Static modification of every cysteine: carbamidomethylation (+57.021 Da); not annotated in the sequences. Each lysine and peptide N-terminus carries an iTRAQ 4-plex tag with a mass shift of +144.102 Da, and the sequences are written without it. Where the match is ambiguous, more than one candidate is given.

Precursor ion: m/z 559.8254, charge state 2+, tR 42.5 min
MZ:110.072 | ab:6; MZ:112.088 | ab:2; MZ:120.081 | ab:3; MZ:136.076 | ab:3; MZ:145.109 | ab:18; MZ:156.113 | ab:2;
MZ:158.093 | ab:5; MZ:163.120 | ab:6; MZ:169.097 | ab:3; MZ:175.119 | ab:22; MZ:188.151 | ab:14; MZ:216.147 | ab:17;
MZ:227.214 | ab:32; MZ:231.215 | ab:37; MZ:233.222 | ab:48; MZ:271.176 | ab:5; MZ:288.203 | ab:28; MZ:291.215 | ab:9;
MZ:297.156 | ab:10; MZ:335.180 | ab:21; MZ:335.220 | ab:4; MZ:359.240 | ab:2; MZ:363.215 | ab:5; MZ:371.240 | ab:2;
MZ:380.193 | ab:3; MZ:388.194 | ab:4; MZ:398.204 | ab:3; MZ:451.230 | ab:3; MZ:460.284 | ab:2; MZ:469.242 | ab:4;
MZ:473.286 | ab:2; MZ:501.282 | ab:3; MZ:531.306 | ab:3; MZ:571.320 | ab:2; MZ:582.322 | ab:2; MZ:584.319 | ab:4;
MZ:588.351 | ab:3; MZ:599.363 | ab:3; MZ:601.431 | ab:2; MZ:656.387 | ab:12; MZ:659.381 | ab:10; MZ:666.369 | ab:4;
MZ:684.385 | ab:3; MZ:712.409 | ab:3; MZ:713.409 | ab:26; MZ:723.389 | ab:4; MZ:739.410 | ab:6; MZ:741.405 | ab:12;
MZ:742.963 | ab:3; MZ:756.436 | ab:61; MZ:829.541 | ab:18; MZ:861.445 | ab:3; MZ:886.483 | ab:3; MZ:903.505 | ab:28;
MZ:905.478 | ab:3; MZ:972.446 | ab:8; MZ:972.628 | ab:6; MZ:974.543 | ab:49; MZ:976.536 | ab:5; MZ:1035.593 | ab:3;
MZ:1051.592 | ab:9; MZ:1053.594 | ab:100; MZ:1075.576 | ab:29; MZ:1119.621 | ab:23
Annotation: 175.119 -> y1 | 288.203 -> y2 | 359.240 -> y3 | 460.284 -> y4 | 588.351 -> y5 | 659.381 -> y6 | 756.436 -> y7 | 903.505 -> y8 | 216.147 -> b1 | 363.215 -> b2 | 531.306 -> b4 | 158.093 -> y1-NH3 | 271.176 -> y2-NH3 | 571.320 -> y5-NH3 | 739.410 -> y7-NH3 | 886.483 -> y8-NH3 | 188.151 -> a1 | 335.220 -> a2 | 297.156 -> internal-PAQ | 398.204 -> internal-PAQT | 469.242 -> internal-PAQTA | 582.322 -> internal-PAQTAL | 112.088 -> Imm-R-NH3 | 120.081 -> Imm-F | 145.109 -> cleaved tag
Leading candidate: AFPAQTALR
Probability correct: 99%
Next best: none
Elemental formula: C48[13C]3H83N14[15N]O13
Mass error: -0.3 ppm
Share of listed intensity explained: 34%
Backbone bonds with an ion: 8 of 8
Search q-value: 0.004
Neutral mass: 1117.636 Da
Peptide ends: one end was not made by the enzyme

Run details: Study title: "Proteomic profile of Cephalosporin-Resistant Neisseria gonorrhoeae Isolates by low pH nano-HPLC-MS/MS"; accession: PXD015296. The sample under study is from Neisseria gonorrhoeae. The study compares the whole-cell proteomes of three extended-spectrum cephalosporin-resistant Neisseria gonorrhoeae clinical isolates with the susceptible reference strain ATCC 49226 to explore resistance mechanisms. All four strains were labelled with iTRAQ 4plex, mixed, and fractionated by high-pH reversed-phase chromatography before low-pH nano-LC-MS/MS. The enzyme used for digestion was trypsin. Measurements were performed with Q Exactive as the instrument.